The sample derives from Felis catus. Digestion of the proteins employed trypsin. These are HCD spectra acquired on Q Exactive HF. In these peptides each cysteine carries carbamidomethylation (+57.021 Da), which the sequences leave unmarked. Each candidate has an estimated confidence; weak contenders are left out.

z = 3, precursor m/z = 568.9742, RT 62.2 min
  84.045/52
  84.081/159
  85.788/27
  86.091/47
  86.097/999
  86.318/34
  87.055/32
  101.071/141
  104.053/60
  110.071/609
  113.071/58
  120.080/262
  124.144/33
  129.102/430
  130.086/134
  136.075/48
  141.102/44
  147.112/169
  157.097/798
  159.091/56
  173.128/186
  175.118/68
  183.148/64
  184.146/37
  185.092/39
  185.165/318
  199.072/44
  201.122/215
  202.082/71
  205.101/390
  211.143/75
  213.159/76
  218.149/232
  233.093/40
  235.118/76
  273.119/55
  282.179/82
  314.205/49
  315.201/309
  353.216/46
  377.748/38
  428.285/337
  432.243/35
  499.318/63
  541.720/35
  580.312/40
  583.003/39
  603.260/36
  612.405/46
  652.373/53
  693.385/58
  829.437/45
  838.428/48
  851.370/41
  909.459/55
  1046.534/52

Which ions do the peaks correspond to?
147.112 y1; 218.149 y2; 315.201 y3; 652.373 y6; 1046.534 y10; 580.312 y11++; 233.093 b2; 129.102 y1-H2O; 130.086 y1-NH3; 201.122 y2-NH3; 205.101 a2; 235.118 internal-HP; 314.205 internal-SLI; 84.081 imm(K-NH3); 86.097 imm(L/I); 104.053 imm(M); 110.071 imm(H)

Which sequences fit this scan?
TMSLILHAADISHPAK
Confidence: 0.99
Lower-ranked matches: n/a

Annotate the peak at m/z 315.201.
The peak at m/z 315.201 is y3: the last 3 residues (PAK), charge 1+.

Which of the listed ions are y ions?
y1, y2, y3, y6, y10 and y11.